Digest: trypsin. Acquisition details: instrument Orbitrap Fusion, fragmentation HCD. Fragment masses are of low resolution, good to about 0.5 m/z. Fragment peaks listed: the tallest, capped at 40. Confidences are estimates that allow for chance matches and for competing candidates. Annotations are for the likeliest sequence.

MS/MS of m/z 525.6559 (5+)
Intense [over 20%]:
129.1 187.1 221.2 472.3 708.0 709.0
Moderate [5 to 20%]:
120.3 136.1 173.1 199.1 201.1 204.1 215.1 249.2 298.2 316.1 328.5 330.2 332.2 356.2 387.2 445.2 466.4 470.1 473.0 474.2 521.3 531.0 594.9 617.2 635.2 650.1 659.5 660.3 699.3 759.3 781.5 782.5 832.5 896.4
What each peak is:
120.3  imm F
129.1  b2 or y1-H2O
136.1  imm Y
187.1  y2-NH3
204.1  y2
332.2  y3
387.2  b4
445.2  y4
472.3  y12+++
594.9  y10++
617.2  b6-H2O
635.2  b6
650.1  y11-H2O++
659.5  y11++
708.0  y12++
759.3  y7
781.5  y13++
896.4  y8
Interpretation: AGEEFTIDVTFPEEYHAENLKGK
Posterior probability: 99%
Also possible: none in contention
Modified residues: none; Mass error: -0.4 ppm; Bonds covered: 11 of 22; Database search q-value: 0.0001; Neutral mass: 2623.243 Da; Stretches of unproven order: A1-E4, F5-T6, I7-T10, E14-Y15, A17-N19, G22-K23